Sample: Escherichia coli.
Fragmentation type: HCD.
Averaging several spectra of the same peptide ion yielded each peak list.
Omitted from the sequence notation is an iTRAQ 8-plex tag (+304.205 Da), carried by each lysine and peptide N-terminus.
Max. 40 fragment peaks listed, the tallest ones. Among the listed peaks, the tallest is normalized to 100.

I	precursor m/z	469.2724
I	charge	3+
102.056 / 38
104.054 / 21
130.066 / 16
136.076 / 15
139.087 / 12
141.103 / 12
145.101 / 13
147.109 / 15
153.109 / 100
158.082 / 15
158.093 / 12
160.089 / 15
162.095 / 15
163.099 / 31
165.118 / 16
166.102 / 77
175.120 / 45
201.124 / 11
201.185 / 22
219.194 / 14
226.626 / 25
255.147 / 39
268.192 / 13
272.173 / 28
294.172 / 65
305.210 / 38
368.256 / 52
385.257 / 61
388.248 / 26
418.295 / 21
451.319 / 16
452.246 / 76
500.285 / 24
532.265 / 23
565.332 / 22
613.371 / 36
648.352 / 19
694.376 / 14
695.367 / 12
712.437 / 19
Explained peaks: 102.056 is imm. E, 104.054 is imm. M, 158.093 is y1-NH3, 175.120 is y1, 255.147 is y2-NH3, 272.173 is y2, 305.210 is whole tag, 385.257 is y3, 452.246 is b1, 500.285 is y4, 565.332 is b2, 613.371 is y5, 694.376 is b3, 712.437 is y6
Best candidate: M(+15.99)LEVLDIPR
Certainty: very strong, 99%
Theoretical neutral mass: 1404.7953 Da
Matched intensity: 41%
From protein: Glycerol kinase (glpK, P0A6F3)